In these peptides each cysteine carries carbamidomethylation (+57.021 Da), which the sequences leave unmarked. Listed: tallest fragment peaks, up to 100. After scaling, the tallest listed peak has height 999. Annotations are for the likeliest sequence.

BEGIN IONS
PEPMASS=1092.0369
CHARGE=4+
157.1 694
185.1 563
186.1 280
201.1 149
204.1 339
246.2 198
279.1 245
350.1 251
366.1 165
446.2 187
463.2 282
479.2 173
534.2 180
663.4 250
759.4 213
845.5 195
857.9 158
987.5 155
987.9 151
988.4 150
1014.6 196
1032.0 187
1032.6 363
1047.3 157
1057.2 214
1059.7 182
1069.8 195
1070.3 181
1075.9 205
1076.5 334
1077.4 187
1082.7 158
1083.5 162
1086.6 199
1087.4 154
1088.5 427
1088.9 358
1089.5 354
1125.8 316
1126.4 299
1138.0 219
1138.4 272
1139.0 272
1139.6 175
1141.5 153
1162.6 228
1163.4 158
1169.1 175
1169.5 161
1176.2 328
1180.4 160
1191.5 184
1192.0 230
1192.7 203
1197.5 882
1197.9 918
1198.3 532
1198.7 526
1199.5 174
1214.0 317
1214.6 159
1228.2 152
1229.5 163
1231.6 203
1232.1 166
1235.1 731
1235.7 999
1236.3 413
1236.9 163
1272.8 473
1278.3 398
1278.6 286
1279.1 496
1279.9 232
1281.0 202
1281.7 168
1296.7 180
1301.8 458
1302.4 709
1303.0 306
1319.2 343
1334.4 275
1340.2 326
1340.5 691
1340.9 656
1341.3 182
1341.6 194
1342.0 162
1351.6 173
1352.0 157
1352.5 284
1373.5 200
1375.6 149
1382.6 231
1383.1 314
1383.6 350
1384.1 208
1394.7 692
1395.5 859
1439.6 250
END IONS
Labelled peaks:
y2: 246.2
y4: 446.2
y7: 759.4
y9: 987.5
y18++: 1032.0
y19++: 1088.5
y20++: 1138.4
y23++: 1281.7
y25++: 1383.1
y26++: 1439.6
y30+++: 1125.8
y32+++: 1197.5
y33+++: 1235.1
y34+++: 1278.3
y35+++: 1301.8
y36+++: 1340.2
y37+++: 1394.7
b2: 185.1
b4: 463.2
b5: 534.2
b6: 663.4
b12: 1351.6
b25++: 1383.6
b20-H2O++: 1086.6
a2: 157.1
Candidate peptides: {"ALYDAELSQMQTHISDTSVVLSM[+15.9949]DNNRNLDLDSIIAEVK": 0.99}
Molecular formula: C184H302N50O68S2
Error: +0.8 ppm
Explained intensity: 30%
Residues whose order the peaks leave open: A1-L2, S8-Q9, M10-T12, S15-D16, T17-V19, S22-N25, N26-D30, L31-D32, S33-I35, A36-E37, V38-K39

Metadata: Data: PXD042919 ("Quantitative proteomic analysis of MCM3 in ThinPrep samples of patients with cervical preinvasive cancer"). Sample species: Homo sapiens. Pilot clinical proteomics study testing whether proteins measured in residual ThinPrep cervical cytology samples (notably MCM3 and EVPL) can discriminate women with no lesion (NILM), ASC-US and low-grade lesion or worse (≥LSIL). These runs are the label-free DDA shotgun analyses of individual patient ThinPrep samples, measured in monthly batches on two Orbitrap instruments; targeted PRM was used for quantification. Sample details: material: cervical cytology cells (ThinPrep liquid-based sample); method: Orbitrap Fusion, DDA. The digest was prepared with trypsin. Fragment tolerance: 0.5 m/z.